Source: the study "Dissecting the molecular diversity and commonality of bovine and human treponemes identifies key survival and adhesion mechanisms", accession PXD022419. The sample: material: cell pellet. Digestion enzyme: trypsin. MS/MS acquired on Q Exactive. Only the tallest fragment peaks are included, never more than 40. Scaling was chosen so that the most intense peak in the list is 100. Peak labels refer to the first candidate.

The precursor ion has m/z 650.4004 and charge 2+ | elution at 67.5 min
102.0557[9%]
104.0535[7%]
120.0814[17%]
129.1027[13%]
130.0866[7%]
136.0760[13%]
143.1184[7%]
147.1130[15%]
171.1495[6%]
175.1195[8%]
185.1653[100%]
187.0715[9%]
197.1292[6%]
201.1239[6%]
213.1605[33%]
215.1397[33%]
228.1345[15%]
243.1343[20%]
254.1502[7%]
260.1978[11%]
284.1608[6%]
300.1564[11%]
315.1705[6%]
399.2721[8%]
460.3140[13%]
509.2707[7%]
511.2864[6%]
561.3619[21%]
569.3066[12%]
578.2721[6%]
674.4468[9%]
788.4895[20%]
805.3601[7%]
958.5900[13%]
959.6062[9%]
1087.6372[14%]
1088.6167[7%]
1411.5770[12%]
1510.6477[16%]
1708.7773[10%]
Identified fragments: 147.1130 [y1]; 260.1978 [y2]; 460.3140 [y4]; 561.3619 [y5]; 674.4468 [y6]; 788.4895 [y7]; 958.5900 [y9]; 1087.6372 [y10]; 213.1605 [b2]; 129.1027 [y1-H2O]; 130.0866 [y1-NH3]; 185.1653 [a2]; 187.0715 [EG internal]; 197.1292 [LT-H2O internal]; 201.1239 [SI internal]; 215.1397 [LT internal]; 228.1345 [IN internal]; 243.1343 [LE internal]; 300.1564 [LEG internal]; 102.0557 [immonium E]
Best hit: VLEGINLTSILK, firm
Formula: C59H106N14O18
Calculated mass: 1298.7810 Da
Error: +4.1 ppm
Explained intensity: 68%
Bonds covered: 8 of 11
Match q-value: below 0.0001
From protein: Aminopeptidase P family protein (FUT82_13130, A0A0B7GR24)
Observed mass: 1298.786 Da
Order not fixed by the main ion series: V1-L2, G4-I5, S9-I10